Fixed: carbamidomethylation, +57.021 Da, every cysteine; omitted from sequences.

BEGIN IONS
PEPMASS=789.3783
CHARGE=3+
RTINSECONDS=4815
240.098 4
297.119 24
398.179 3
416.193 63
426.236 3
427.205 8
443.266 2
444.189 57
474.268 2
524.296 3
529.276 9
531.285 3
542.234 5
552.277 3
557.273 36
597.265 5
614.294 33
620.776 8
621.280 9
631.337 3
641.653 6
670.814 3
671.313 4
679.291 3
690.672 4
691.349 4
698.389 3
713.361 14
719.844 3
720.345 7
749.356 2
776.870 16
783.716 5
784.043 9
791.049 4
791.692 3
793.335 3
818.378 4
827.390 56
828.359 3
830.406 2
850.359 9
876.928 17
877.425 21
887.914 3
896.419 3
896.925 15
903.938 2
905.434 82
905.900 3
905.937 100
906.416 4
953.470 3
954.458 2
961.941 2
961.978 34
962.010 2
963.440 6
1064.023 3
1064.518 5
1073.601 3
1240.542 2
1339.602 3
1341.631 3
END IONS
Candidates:
1. [Gln->pyro-Glu]-QQGFLGVTNVVNYIGNHDHDR [confident]
Mods: cyclisation to pyroglutamate on the N-terminus | Chemical formula: C103H152N32O33 | Calculated mass: 2365.1200 Da | Mass error: -2.9 ppm | Share of listed intensity explained: 86% | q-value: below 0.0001 | Observed mass: 2365.113 Da | Stretches of unproven order: Q1-Q2, N12-Y13, H19-R21
Ions assigned:
mz,ion
240.098,b_2
297.119,b_3
416.193,a_4
427.205,y_3
444.189,b_4
529.276,a_5
542.234,y_4
557.273,b_5
597.265,b_6-17
614.294,b_6
620.776,y_10^2
621.280,y_10^2 M+1
679.291,y_5
690.672,y_18^3
713.361,b_7
719.844,y_12^2
776.870,y_13^2
793.335,y_6
818.378,y_14-18^2
827.390,y_14^2
850.359,y_7
876.928,y_15^2
877.425,y_15^2 M+1
896.925,y_16-17^2
905.434,y_16^2
905.937,y_16^2 M+1
953.470,y_17-17^2
961.978,y_17^2
963.440,y_8
1064.023,y_19^2
1064.518,y_19^2 M+1
1240.542,y_10

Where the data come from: The analysed material came from Adineta vaga. Experimental condition: material: whole animal soluble protein extract. Digestion enzyme: trypsin. Data were collected on timsTOF Pro.